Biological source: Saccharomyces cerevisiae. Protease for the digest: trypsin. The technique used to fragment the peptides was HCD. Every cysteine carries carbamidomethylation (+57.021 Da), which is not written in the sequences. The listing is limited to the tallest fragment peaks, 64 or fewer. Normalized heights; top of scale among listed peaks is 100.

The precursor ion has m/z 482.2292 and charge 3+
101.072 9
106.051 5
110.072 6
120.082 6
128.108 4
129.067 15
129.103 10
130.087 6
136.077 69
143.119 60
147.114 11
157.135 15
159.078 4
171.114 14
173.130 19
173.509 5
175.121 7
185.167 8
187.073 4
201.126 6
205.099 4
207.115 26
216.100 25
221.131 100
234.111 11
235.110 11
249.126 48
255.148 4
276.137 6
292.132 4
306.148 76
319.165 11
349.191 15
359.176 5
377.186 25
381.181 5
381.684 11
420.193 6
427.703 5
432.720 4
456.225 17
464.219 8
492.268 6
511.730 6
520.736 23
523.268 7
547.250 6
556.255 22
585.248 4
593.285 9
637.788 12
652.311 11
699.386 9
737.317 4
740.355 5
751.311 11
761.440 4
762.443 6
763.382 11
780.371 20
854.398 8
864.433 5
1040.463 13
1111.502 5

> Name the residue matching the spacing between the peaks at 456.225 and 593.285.
The residue matching the gap of 137.060 is histidine (H), residue mass 137.059.

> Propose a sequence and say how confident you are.
AVYAGENFHHGDK
Reliability: 99%

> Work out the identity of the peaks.
110.07 is immonium H, 120.08 is immonium F, 129.10 is y1-18, 130.09 is y1-17, 136.08 is immonium Y, 143.12 is a2, 147.11 is y1, 171.11 is b2, 292.13 is YAG internal, 319.17 is y3, 427.70 is y7^2+, 456.23 is y4, 511.73 is y9-18^2+, 520.74 is y9^2+, 547.25 is y10-18^2+, 556.26 is y10^2+, 593.29 is y5, 637.79 is y11^2+, 740.36 is y6, 854.40 is y7, 1040.46 is y9, 1111.50 is y10

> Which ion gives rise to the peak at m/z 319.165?
Assignment for m/z 319.165: y3, i.e. the last 3 residues (GDK), charge 1+.

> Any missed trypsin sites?
There are none.